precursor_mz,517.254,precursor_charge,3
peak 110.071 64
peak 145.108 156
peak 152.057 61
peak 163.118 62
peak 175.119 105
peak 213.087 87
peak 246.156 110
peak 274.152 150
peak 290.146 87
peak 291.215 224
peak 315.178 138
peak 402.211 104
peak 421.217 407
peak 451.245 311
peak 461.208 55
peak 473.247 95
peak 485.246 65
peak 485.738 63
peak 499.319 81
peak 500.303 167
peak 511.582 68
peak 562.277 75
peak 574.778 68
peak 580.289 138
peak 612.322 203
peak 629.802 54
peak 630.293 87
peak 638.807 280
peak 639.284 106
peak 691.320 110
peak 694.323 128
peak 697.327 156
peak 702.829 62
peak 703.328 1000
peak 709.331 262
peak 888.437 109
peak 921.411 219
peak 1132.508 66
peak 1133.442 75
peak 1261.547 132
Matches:
1. (itraq4)-EQARPDEEC(cam)K(itraq4) | near certain, 99%
Modified residues: an iTRAQ 4-plex tag on the N-terminus, carbamidomethylation on C9 and an iTRAQ 4-plex tag on K10
Formula: C57[13C]6H104N18[15N]2O23S
Intensity explained: 58%
Protein: Actin-like protein 9 (Actl9, Q8CG27)
Taxon: Mus musculus
Fragment assignments:
ion	m/z
b6^2	421.217
y2	451.245
y9^2	638.807
y4	709.331
y1	291.215
y6	921.411
b4-NH3	612.322
cleaved tag	145.108
b1	274.152
y3	580.289
b4^2	315.178
y4-H2O	691.320
a1	246.156
b2	402.211
b3	473.247
internal-PD	213.087
y9-NH3^2	630.293
y3-H2O	562.277
precursor-NH3^3	511.582
y8^2	574.778
b7^2	485.738
y6^2	461.208
y9-H2O^2	629.802

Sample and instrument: Sampled organism(s): Mus musculus. Proteolytic enzyme: trypsin. Spectra from Q Exactive.